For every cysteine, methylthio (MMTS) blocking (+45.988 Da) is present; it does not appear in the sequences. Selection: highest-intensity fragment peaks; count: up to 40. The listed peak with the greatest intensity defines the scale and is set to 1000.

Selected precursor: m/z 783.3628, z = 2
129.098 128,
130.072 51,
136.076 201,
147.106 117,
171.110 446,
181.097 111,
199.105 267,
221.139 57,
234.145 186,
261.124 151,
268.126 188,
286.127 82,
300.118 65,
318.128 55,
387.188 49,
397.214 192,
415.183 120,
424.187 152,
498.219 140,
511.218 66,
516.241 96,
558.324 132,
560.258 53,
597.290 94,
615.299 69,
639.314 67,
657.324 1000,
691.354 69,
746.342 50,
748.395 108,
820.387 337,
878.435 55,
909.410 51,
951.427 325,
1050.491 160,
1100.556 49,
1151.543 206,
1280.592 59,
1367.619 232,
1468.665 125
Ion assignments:
234.145 → y_2
657.324 → y_5
820.387 → y_6
951.427 → y_7
1050.491 → y_8
1151.543 → y_9
1280.592 → y_10
1367.619 → y_11
1468.665 → y_12
199.105 → b_2
415.183 → b_4
615.299 → b_6
746.342 → b_7
909.410 → b_8
639.314 → y_5-H2O
181.097 → b_2-H2O
268.126 → b_3-H2O
498.219 → b_5-H2O
597.290 → b_6-H2O
387.188 → a_4
261.124 → internal YP
300.118 → internal TSE-H2O
318.128 → internal TSE
424.187 → internal YPY
511.218 → internal PYYS
136.076 → Imm-Y
Best candidate: PTSETVMYPYYSK (0.99)
Modified residues: none
Observed mass: 1564.711 Da

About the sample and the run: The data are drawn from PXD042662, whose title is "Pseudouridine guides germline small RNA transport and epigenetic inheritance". Organism: Arabidopsis thaliana. Recorded for this sample: extract: anti-GFP immunoprecipitation. Digest: trypsin. MS/MS acquired on Orbitrap Exploris 480.